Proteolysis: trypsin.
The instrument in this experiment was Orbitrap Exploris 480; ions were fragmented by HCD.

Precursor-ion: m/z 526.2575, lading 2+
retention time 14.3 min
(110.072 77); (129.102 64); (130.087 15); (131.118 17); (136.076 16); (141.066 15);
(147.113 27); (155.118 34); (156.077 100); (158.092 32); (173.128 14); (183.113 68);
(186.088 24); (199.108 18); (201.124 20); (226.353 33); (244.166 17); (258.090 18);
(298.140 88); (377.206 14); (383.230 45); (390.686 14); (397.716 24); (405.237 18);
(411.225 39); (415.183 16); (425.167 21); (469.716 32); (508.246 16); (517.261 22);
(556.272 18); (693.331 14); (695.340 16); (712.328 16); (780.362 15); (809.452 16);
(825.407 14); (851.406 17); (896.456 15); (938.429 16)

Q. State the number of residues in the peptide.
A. A total of 10 residues.

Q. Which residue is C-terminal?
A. Histidine [H].

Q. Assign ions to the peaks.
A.
- y1, 156.077
- y5, 556.272
- y6, 693.331
- y7, 780.362
- y7^2, 390.686
- y8, 851.406
- y9, 938.429
- y9^2, 469.716
- b2, 201.124
- b7, 712.328
- b8, 825.407
- b9, 896.456
- b2-18, 183.113
- a2, 173.128
- a3, 244.166
- precursor-18^2, 517.261
- immonium H, 110.072

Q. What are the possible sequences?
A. LSASHTDLAH (0.90)